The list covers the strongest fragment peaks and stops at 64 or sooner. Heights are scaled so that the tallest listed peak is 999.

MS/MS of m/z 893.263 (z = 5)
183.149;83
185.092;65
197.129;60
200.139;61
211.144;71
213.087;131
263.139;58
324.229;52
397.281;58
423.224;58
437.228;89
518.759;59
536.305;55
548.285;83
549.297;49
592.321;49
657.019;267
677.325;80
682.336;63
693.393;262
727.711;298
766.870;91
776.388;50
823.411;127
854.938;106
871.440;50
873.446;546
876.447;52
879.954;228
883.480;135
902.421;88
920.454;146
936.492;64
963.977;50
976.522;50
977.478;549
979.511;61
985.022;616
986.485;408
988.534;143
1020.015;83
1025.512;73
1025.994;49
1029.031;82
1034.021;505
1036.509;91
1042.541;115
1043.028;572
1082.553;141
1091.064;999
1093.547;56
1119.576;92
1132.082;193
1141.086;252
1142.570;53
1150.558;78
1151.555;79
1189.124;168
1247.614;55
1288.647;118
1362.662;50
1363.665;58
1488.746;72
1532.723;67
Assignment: EPILNIHDLTQIHSDMNLPVPDPILLTNSHDGLDGPTYKK via the M+1 peak
How sure: 90%
Share of listed intensity explained: 72%
Measured neutral mass: 4461.279 Da (M+1 peak)
Peak identities:
183.149;83 <int PI-CO>
185.092;65 <int PD-CO>
197.129;60 <int PV>
200.139;61 <unknown>
211.144;71 <int PI>
213.087;131 <int PD>
263.139;58 <unknown>
324.229;52 <int PIL>
397.281;58 <unknown>
423.224;58 <int PDPI>
437.228;89 <unknown>
518.759;59 <unknown>
536.305;55 <int PDPIL>
548.285;83 <unknown>
549.297;49 <b5-H2O>
592.321;49 <unknown>
657.019;267 <y18³⁺>
677.325;80 <unknown>
682.336;63 <unknown>
693.393;262 <y6>
727.711;298 <y20³⁺>
766.870;91 <y14²⁺>
776.388;50 <unknown>
823.411;127 <y15²⁺>
854.938;106 <b15-H2O²⁺>
871.440;50 <y16-NH3²⁺>
873.446;546 <unknown>
876.447;52 <unknown>
879.954;228 <y16²⁺>
883.480;135 <unknown>
902.421;88 <unknown>
920.454;146 <b16-H2O²⁺>
936.492;64 <y17²⁺>
963.977;50 <unknown>
976.522;50 <unknown>
977.478;549 <b17-H2O²⁺>
979.511;61 <unknown>
985.022;616 <y18²⁺>
986.485;408 <b17²⁺>
988.534;143 <unknown>
1020.015;83 <unknown>
1025.512;73 <y28³⁺>
1025.994;49 <unknown>
1029.031;82 <unknown>
1034.021;505 <b18-H2O²⁺>
1036.509;91 <unknown>
1042.541;115 <y19²⁺>
1043.028;572 <b18²⁺>
1082.553;141 <b19-H2O²⁺>
1091.064;999 <y20²⁺>
1093.547;56 <y10>
1119.576;92 <unknown>
1132.082;193 <b20-H2O²⁺>
1141.086;252 <b20²⁺>
1142.570;53 <unknown>
1150.558;78 <unknown>
1151.555;79 <unknown>
1189.124;168 <y22²⁺>
1247.614;55 <unknown>
1288.647;118 <unknown>
1362.662;50 <unknown>
1363.665;58 <unknown>
1488.746;72 <unknown>
1532.723;67 <y14>

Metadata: The specimen is from Homo sapiens. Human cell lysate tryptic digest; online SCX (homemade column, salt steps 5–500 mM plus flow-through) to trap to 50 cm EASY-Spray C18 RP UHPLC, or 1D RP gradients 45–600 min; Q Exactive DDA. Sample details: run type: fraction series; material: cell lysate tryptic digest; method: 2D SCX-RP UHPLC-MS/MS, short gradients; fraction: SCX 100 mM salt step. Cleaved with trypsin. Frag. method: HCD.